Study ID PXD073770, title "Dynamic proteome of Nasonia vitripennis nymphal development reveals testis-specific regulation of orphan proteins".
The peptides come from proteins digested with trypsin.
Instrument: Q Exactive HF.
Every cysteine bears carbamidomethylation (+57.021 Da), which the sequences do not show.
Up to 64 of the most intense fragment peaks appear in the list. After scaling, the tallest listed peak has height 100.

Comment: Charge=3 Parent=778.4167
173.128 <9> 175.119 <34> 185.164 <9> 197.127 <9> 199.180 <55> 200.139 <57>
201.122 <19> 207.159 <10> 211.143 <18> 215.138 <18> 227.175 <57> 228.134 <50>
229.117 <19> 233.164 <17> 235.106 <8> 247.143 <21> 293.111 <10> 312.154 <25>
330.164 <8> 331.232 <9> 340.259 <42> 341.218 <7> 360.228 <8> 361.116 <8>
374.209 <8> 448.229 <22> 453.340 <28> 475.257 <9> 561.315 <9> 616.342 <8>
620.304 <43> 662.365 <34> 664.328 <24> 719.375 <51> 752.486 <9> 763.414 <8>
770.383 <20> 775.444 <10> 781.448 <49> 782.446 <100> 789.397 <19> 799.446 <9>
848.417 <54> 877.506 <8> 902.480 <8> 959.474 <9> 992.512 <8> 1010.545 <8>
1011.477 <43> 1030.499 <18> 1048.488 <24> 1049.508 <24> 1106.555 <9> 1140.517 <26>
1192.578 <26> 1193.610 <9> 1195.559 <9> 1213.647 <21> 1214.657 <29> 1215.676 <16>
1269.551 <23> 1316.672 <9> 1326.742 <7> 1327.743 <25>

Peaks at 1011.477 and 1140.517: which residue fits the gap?
The two peaks differ by 129.040; this matches glutamate (E), residue mass 129.043.

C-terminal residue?
K, lysine.

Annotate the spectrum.
y3 at 331.23, y5 at 620.30, y6 at 719.38, y7 at 848.42, y8 at 1011.48, y9 at 1140.52, y10 at 1269.55, b2 at 227.18, b3 at 340.26, b4 at 453.34, b7 at 752.49, a2 at 199.18, int. CEA at 361.12

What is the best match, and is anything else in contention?
LIILLGEVGGVEEYEVCEALK
Confidence in the match: very strong, 99%
Could also be: none close

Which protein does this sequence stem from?
ATP-citrate synthase (100119651, A0A7M7H182), residues 699 to 719.

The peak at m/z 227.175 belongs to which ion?
The identity of the m/z 227.175 peak is b2: the first 2 residues (LI), charge 1+.